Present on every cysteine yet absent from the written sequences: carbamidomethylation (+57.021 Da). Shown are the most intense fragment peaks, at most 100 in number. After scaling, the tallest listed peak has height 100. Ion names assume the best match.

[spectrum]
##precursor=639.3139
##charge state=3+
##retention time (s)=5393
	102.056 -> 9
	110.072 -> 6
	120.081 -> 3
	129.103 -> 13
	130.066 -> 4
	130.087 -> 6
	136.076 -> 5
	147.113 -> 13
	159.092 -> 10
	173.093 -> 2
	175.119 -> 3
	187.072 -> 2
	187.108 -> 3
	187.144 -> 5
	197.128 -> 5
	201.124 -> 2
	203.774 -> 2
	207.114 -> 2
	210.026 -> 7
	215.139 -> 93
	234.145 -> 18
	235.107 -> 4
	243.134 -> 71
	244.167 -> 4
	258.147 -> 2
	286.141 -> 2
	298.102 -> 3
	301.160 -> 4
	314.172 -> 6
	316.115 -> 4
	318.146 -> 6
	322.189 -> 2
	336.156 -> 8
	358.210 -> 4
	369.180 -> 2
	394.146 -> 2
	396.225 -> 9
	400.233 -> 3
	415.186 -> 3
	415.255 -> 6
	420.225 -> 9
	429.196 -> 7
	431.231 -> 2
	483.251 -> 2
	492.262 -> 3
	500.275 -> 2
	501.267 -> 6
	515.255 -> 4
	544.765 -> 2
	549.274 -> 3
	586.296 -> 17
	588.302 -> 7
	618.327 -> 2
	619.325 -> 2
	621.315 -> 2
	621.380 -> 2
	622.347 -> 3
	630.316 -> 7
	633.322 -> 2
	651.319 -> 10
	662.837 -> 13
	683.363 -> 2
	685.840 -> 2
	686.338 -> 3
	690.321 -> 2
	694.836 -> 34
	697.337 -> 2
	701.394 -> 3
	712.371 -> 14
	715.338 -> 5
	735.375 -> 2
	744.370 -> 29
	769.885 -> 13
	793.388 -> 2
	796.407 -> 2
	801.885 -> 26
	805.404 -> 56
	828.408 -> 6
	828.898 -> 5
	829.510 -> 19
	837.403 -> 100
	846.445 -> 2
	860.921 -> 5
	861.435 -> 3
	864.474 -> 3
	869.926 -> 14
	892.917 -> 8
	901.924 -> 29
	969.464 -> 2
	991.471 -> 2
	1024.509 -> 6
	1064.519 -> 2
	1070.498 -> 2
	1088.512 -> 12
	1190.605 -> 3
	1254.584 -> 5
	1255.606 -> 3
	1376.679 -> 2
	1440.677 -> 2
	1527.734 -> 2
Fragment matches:
mz,ion
147.113,y1
234.145,y2
420.225,y3
1088.512,y9
651.319,y11^2
694.836,y12^2
744.370,y13^2
801.885,y14^2
837.403,y15^2
901.924,y16^2
243.134,b2
314.172,b3
429.196,b4
129.103,y1-H2O
130.087,y1-NH3
1024.509,y9-CH4SO
1070.498,y9-H2O
619.325,y11-CH4SO^2
662.837,y12-CH4SO^2
712.371,y13-CH4SO^2
769.885,y14-CH4SO^2
805.404,y15-CH4SO^2
869.926,y16-CH4SO^2
892.917,y16-H2O^2
215.139,a2
187.072,int AD
187.108,int VS
286.141,int ADV
298.102,int EAD-H2O
301.160,int SGR
316.115,int EAD
400.233,int VSGR
415.186,int EADV
102.056,E immonium
159.092,W immonium
Possible sequences:
1. LEADVSGRPPPTM(ox)EWSK (confidence 99%)
Elemental formula: C83H130N22O28S; Precursor error: +2.8 ppm; Matched intensity: 72%; Bonds covered: 10 of 16; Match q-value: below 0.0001; Protein match: Titin (TTN, Q8WZ42); Neutral mass: 1914.920 Da; Stretches of unproven order: G7-R8, P9-E14

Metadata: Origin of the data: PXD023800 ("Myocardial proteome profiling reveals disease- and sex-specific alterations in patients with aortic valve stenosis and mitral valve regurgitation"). organism=Homo sapiens. Sample conditions: run type: pooled QC; method: Q Exactive HF-X, label-free data-dependent acquisition, unfractionated. Digestion enzyme: trypsin. MS/MS fragmentation: HCD.